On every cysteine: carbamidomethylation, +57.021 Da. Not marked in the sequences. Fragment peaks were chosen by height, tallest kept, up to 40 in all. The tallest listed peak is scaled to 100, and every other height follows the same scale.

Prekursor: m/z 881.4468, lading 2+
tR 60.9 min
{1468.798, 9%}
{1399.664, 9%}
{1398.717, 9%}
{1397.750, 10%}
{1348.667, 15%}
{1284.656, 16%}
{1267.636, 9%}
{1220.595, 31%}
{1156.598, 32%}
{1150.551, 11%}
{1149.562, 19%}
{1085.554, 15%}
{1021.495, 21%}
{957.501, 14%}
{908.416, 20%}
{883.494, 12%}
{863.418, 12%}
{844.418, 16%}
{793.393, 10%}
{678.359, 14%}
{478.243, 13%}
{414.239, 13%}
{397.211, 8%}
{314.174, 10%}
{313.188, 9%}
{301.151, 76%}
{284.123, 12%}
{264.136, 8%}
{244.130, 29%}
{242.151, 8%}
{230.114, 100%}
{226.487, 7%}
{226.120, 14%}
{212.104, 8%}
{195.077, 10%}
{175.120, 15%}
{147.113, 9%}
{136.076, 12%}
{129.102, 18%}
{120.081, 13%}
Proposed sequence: TQALQAQIDDTVGVM(+15.99)R (prob. 0.99)
Formula: C72H124N22O27S; Monoisotopic mass: 1760.8727 Da; Error: +3.6 ppm; Bonds covered: 11 of 15; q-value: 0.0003
Ion assignments: y1 = 175.120; y4 = 478.243; y6 = 678.359; y7 = 793.393; y8 = 908.416; y9 = 1021.495; y10 = 1149.562; y11 = 1220.595; y12 = 1348.667; b2 = 230.114; b3 = 301.151; b4 = 414.239; b12 = 1284.656; y8-CH4SO = 844.418; y9-CH4SO = 957.501; y10-CH4SO = 1085.554; y11-CH4SO = 1156.598; y13-CH4SO = 1397.750; b2-H2O = 212.104; b3-NH3 = 284.123; b4-NH3 = 397.211; b12-NH3 = 1267.636; internal-LQ = 242.151; internal-QAL = 313.188

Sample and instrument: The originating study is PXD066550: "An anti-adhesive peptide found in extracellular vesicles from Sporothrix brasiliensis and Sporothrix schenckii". Source species: Sporothrix sp. Proteins were subjected to digestion with trypsin. Acquisition: HCD on Orbitrap Exploris 480.